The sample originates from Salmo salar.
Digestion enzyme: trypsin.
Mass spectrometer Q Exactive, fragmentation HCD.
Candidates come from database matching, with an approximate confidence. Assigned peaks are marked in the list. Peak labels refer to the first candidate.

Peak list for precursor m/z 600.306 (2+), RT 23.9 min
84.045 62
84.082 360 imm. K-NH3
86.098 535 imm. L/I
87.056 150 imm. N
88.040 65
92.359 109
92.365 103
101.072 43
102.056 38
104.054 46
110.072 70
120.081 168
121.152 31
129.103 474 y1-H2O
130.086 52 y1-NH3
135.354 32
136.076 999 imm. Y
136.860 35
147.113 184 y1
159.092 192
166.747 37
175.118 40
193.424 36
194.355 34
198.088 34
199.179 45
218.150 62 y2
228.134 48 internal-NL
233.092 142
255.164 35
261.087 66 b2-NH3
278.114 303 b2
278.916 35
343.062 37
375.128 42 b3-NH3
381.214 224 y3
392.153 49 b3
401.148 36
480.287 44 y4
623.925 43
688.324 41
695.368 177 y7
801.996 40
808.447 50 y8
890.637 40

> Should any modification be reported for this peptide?
No, none to report.

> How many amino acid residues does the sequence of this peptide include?
Length: 11 residues.

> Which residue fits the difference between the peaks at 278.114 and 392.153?
The two peaks differ by 114.039; this matches asparagine (N), residue mass 114.043.

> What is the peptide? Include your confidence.
YNNLGSAVYAK
How sure: 0.99

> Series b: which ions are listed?
b2 and b3.

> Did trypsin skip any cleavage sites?
None present.

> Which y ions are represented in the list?
y1, y2, y3, y4, y7 and y8.

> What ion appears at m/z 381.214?
The peak at m/z 381.214 is assigned to y3, which represents the last 3 residues (YAK), charge 1+.